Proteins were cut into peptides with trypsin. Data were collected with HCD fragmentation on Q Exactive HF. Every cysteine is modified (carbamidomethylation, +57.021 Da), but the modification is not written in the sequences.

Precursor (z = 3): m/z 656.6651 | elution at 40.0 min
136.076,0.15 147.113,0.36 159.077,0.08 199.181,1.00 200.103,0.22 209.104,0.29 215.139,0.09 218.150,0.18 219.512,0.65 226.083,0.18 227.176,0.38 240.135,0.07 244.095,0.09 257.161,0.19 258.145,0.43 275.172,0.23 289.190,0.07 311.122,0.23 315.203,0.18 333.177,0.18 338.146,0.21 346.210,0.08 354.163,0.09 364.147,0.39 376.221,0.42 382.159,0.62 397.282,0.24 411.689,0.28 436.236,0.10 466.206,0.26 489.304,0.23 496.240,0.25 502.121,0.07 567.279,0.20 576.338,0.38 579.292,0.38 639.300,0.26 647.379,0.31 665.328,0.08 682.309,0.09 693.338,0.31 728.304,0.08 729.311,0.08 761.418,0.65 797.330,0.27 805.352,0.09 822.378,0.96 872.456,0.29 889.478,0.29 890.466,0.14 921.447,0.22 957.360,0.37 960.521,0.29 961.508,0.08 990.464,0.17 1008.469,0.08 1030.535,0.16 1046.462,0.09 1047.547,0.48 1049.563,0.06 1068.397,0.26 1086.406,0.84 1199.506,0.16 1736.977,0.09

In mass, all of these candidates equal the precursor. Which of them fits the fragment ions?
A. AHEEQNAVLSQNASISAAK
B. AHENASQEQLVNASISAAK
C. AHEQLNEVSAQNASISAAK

Final answer: C, AHEQLNEVSAQNASISAAK.

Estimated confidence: firm
Annotated peaks: 147.113 = y1, 159.077 = int SA, 200.103 = int AQ, 209.104 = b2, 218.150 = y2, 226.083 = int NE-H2O, 240.135 = int VSA-H2O, 244.095 = int NE, 258.145 = int VSA, 289.190 = y3, 338.146 = b3, 376.221 = y4, 411.689 = b7²⁺, 436.236 = y9-H2O²⁺, 466.206 = b4, 489.304 = y5, 576.338 = y6, 579.292 = b5, 647.379 = y7, 693.338 = b6, 761.418 = y8, 805.352 = b7-NH3, 822.378 = b7, 872.456 = y9-NH3, 889.478 = y9, 921.447 = b8, 960.521 = y10, 990.464 = b9-H2O, 1008.469 = b9, 1047.547 = y11